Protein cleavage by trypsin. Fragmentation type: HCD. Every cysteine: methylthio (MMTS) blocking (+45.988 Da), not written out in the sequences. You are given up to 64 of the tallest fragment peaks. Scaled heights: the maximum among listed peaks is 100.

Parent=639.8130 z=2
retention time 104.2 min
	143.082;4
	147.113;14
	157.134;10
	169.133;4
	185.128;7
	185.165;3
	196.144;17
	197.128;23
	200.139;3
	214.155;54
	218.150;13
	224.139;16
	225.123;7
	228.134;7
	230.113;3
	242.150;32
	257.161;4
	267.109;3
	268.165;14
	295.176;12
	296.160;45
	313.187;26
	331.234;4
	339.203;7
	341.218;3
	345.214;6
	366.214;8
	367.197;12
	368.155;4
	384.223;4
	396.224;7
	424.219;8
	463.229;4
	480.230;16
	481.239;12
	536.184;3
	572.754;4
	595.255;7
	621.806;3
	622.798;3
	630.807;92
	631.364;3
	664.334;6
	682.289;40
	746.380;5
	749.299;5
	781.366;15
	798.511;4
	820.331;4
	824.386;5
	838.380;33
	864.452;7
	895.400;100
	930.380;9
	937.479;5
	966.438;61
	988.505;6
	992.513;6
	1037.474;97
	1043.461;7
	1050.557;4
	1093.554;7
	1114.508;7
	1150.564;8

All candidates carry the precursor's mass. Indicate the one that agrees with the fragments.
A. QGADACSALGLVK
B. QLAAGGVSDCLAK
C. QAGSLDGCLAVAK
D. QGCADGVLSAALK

Choose B, QLAAGGVSDCLAK.

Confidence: 0.99
Fragment annotation: [(143.082, "internal-AA"), (147.113, "y1"), (157.134, "internal-LA-28"), (185.128, "internal-LA"), (200.139, "y2-18"), (214.155, "a2"), (218.150, "y2"), (224.139, "b2-18"), (225.123, "b2-17"), (242.150, "b2"), (295.176, "b3-18"), (296.160, "b3-17"), (313.187, "b3"), (331.234, "y3"), (366.214, "b4-18"), (367.197, "b4-17"), (384.223, "b4"), (424.219, "b5-17"), (480.230, "y4"), (481.239, "b6-17"), (595.255, "y5"), (630.807, "p-18^2"), (682.289, "y6"), (838.380, "y8"), (895.400, "y9"), (930.380, "b10-18"), (966.438, "y10"), (1037.474, "y11"), (1043.461, "b11-18"), (1114.508, "b12-18"), (1150.564, "y12")]